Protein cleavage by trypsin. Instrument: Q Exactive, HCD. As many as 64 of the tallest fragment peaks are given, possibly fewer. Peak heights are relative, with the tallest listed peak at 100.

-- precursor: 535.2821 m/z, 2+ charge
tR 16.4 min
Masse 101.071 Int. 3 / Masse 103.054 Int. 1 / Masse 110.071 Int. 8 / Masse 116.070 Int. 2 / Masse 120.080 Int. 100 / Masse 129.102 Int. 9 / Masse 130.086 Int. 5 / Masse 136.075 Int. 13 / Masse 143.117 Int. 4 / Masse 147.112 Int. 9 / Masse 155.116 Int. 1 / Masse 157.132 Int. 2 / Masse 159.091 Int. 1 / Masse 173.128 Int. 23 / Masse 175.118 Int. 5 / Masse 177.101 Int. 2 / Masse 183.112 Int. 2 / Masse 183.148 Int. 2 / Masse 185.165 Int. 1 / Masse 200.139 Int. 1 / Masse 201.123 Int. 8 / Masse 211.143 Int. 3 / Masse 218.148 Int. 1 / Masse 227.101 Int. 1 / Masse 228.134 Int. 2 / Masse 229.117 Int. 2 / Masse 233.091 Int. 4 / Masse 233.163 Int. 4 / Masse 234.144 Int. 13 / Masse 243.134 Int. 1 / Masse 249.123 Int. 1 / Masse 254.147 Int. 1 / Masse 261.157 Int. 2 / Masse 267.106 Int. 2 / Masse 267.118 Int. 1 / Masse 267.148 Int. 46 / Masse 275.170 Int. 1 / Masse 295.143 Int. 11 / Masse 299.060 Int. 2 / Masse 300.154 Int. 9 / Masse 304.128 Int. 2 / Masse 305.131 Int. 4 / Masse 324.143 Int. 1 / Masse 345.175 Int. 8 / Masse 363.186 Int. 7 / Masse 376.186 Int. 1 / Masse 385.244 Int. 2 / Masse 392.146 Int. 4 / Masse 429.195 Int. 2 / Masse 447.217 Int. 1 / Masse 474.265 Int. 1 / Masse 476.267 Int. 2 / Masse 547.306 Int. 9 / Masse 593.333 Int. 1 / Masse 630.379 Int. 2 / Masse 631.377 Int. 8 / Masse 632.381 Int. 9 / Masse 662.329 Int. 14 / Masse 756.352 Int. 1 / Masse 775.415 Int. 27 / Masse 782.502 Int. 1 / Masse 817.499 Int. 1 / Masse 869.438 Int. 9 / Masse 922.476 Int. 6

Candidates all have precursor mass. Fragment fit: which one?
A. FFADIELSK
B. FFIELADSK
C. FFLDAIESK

C fits best. b and y ions matched: 6 for A, 7 for B and 9 for C.

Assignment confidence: very high
Fragment ions: {"immonium F": 120.08, "a2": 267.15, "y7": 775.42, "y6": 662.33, "y2": 234.14, "b2": 295.14, "y1-H2O": 129.10, "int LDA": 300.15, "y5": 547.31, "y1": 147.11, "int LD-CO": 201.12, "y3-H2O": 345.18, "y3": 363.19, "y8": 922.48, "y1-NH3": 130.09, "int FL-CO": 233.16, "int DAIE": 429.20, "int FL": 261.16, "int LD": 229.12, "y4": 476.27, "int IE": 243.13, "int FLD": 376.19}